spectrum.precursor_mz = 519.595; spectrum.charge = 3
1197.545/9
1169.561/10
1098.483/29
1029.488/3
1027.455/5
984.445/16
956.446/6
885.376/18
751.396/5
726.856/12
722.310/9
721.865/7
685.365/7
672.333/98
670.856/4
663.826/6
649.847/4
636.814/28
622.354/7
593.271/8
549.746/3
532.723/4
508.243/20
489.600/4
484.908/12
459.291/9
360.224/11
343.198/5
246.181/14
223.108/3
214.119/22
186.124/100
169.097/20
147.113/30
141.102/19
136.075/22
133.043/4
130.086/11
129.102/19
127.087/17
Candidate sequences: {"NVASRYDEYVNVK": "secure, 99%"}
Mods: none | Monoisotopic mass: 1555.7631 Da | Observed mass: 1555.763 Da | Order taken from the database: S4-R5, Y6-D7
What each peak is: 147.113 = y1 | 246.181 = y2 | 360.224 = y3 | 459.291 = y4 | 622.354 = y5 | 751.396 = y6 | 1029.488 = y8 | 636.814 = y10++ | 672.333 = y11++ | 721.865 = y12++ | 214.119 = b2 | 1098.483 = b9 | 549.746 = b9++ | 1197.545 = b10 | 129.102 = y1-H2O | 130.086 = y1-NH3 | 343.198 = y3-NH3 | 663.826 = y11-NH3++ | 186.124 = a2 | 1169.561 = a10 | 136.075 = Imm-Y

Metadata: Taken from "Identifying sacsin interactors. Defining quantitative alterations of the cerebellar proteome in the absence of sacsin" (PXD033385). Organisms in this study: Homo sapiens and Mus musculus. Sample conditions: strain: C57BL/6; material: cerebellum; genotype: wild type; extract: whole tissue lysate (8 M urea); method: Orbitrap Exploris 480. Proteins were proteolysed with trypsin. Acquired with HCD fragmentation.